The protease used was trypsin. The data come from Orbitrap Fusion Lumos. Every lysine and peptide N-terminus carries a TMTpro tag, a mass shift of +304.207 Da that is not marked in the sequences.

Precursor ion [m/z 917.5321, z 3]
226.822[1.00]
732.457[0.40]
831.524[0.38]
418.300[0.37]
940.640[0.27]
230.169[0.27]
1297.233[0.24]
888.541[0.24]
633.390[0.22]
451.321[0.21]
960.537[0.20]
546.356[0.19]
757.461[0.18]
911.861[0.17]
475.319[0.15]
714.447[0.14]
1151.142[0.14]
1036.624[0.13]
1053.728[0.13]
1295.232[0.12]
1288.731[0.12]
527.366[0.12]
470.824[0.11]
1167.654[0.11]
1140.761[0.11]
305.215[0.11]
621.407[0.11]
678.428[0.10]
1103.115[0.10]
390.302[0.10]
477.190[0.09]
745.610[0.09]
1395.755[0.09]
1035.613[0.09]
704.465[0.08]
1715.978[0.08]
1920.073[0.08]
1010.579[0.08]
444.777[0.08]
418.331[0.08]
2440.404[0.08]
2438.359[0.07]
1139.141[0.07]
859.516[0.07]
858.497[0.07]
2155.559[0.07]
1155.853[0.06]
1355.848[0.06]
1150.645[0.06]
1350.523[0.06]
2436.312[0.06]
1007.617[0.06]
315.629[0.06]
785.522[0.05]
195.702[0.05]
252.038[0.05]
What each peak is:
* 305.215 = intact tag
* 390.302 = a1
* 418.300 = b1
* 451.321 = y1
* 470.824 = y3(2+)
* 475.319 = b2
* 527.366 = y4(2+)
* 546.356 = b3
* 621.407 = y6(2+)
* 633.390 = b4
* 678.428 = y7(2+)
* 704.465 = a5
* 714.447 = b5-H2O
* 732.457 = b5
* 757.461 = y9(2+)
* 831.524 = b6
* 858.497 = y11(2+)
* 888.541 = b7
* 911.861 = precursor-NH3(3+)
* 940.640 = y3
* 960.537 = y13(2+)
* 1007.617 = a8
* 1035.613 = b8
* 1053.728 = y4
* 1103.115 = y16(2+)
* 1140.761 = y5
* 1150.645 = b18(2+)
* 1151.142 = b18(2+) isotope
* 1355.848 = y7
* 1395.755 = b12
* 1715.978 = y11
* 1920.073 = y13
Ranking:
- LGASVVGFSDSANTSLGKK - high
PTMs: only the fixed ones
Chemical formula: C103[13C]21H207N25[15N]6O37
Monoisotopic mass: 2749.5796 Da
Error: -1.9 ppm
Matched intensity: 61%
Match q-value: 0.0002
Residues the ladder does not order: S9-D10, S11-A12, G17-K18